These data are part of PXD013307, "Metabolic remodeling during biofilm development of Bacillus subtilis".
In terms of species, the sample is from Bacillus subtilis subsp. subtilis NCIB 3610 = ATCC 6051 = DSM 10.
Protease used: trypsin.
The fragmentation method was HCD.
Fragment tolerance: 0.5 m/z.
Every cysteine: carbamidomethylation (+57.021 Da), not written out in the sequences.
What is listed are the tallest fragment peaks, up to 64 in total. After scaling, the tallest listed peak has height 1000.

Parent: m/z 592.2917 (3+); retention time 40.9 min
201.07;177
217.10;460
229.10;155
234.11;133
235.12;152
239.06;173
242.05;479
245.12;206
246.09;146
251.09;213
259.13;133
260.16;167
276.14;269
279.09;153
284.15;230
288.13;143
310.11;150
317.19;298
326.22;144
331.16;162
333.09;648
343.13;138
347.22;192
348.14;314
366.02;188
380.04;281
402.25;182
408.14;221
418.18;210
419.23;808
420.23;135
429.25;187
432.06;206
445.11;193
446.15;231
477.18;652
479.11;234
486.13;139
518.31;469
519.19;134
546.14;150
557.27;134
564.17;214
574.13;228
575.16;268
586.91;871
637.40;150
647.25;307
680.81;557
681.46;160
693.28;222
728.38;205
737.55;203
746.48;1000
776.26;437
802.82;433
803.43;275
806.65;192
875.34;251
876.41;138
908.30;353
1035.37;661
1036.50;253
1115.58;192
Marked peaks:
419.23 → y3 +PFR
647.25 → y5 +EV
776.26 → y6 +E
875.34 → y7 +V
1035.37 → y8 +C
586.91 → y9^2 +H
637.40 → y10^2 +T
680.81 → y11^2 +S
746.48 → y12^2 +M
802.82 → y13^2 +I
284.15 → b3 +GII
518.31 → y4 or y8^2
420.23 → y3 M+1
876.41 → y7 M+1
1036.50 → y8 M+1
Interpretation: GIIMSTHCVEEVPFR
Reliability: 0.99
Mass error: -0.5 ppm
Explained intensity: 38%
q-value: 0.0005
Organism: Bacillus subtilis
Order not fixed by the main ion series: G1-I2, E11-V12, P13-R15